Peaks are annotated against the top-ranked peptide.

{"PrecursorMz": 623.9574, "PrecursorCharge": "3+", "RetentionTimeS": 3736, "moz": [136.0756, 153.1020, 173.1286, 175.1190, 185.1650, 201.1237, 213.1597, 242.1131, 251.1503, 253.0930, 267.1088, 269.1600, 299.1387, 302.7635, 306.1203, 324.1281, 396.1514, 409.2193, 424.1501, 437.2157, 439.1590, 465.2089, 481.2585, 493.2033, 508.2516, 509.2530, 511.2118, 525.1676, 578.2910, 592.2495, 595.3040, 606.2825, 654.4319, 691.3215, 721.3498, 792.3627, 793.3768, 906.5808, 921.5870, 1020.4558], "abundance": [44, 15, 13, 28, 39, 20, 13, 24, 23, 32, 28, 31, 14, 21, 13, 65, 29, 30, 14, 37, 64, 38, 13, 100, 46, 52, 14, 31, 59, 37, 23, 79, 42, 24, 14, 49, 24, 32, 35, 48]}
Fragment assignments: y_6 at 792.3627, y_8 at 1020.4558, immonium Y at 136.0756, a_2 at 185.1650, y_4 at 592.2495, internal MDYD at 525.1676, y_1 at 175.1190, y_5 at 691.3215, b_2 at 213.1597
Sequences that fit:
1) IVMDYDIPMTVEQC[Carbamidomethyl]R (prob. 0.90)
Chemical formula: C79H128N20O26S3; Organism: Drosophila melanogaster; Observed mass: 1868.850 Da; Specificity: one end was not made by the enzyme

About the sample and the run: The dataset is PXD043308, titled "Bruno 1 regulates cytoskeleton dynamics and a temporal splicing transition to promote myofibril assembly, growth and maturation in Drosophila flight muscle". The sample was sourced from Drosophila melanogaster. Recorded for this sample: material: flight muscle. Enzyme: trypsin. Acquisition details: instrument Q Exactive HF, fragmentation HCD.